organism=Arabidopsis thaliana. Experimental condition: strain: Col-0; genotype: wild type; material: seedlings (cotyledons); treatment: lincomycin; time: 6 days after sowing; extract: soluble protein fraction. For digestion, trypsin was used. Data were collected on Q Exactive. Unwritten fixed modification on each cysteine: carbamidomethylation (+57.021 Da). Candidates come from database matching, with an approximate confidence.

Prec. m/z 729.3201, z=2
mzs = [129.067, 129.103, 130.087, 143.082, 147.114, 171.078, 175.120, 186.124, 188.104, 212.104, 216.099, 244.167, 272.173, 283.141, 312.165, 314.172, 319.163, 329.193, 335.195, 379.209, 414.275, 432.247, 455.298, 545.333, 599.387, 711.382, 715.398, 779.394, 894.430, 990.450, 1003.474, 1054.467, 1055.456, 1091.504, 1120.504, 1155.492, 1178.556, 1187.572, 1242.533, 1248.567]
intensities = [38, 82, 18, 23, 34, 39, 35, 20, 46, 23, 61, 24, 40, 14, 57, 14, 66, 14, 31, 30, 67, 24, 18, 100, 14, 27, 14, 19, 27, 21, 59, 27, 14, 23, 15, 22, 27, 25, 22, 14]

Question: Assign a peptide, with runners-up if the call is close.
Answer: NTSTCDSM[+15.9949]LIGDK [99%]

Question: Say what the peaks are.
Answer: 147.114 (y1 +K), 319.163 (y3 +GD), 432.247 (y4 +I), 545.333 (y5 +L), 779.394 (y7 +SM[+15.9949]), 894.430 (y8 +D), 1054.467 (y9 +C), 1155.492 (y10 +T), 1242.533 (y11 +S), 216.099 (b2 +NT), 129.103 (y1-H2O), 130.087 (y1-NH3), 715.398 (y7-CH4SO), 1091.504 (y10-CH4SO), 188.104 (a2)

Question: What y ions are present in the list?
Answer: y1, y3, y4, y5, y7, y8, y9, y10 and y11.

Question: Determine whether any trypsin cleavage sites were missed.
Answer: Zero.